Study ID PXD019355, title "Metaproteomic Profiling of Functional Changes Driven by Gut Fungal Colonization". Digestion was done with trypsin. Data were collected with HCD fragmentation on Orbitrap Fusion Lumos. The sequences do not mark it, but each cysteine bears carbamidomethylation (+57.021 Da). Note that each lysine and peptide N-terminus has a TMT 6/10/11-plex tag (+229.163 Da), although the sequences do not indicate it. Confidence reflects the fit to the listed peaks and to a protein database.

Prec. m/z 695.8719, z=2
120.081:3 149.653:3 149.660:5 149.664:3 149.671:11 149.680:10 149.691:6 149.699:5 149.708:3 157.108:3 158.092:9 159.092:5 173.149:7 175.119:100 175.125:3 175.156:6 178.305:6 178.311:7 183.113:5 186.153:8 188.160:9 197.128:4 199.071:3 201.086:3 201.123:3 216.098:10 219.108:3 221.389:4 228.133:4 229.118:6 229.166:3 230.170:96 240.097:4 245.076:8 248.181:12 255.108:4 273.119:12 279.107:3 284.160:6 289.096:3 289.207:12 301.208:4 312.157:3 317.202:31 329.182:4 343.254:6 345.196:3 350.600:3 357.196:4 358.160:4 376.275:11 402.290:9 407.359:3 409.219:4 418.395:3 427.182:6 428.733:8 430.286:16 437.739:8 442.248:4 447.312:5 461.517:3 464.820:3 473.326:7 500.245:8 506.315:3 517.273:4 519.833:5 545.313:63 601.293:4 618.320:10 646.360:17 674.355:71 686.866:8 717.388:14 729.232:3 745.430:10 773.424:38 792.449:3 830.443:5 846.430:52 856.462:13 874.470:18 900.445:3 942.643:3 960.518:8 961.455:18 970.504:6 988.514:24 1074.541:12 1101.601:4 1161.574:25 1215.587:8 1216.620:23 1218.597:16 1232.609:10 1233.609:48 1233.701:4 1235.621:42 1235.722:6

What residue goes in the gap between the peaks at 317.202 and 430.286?
The spacing of 113.084 matches leucine or isoleucine (L/I), whose residue mass is 113.084.

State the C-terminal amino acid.
R, arginine.

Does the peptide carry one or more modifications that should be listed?
Negative.

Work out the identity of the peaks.
175.119 -> y1, 230.170 -> cleaved tag, 674.355 -> b4, 545.313 -> b3, 846.430 -> y7, 773.424 -> b5, 317.202 -> b1, 988.514 -> b7, 1216.620 -> b9, 961.455 -> y8, 874.470 -> b6, 646.360 -> a4, 430.286 -> b2, 717.388 -> y6, 856.462 -> b6-H2O, 273.119 -> y2-NH3, 289.207 -> a1, 1074.541 -> y9, 216.098 -> TN internal, 618.320 -> y5, 745.430 -> a5, 158.092 -> y1-NH3, 402.290 -> a2, 245.076 -> DE internal, 686.866 -> p-H2O^2+, 960.518 -> a7, 500.245 -> y4-NH3, 229.118 -> LD internal, 970.504 -> b7-H2O, 183.113 -> VT-H2O internal, 601.293 -> y5-NH3, 329.182 -> TNL internal, 1101.601 -> b8, 228.133 -> NL internal, 358.160 -> LDE internal, 517.273 -> y4, 157.108 -> y1-H2O, 201.123 -> VT internal

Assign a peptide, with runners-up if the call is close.
SLDEVTNLDR (confidence 0.99)

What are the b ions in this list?
b1, b2, b3, b4, b5, b6, b7, b8 and b9.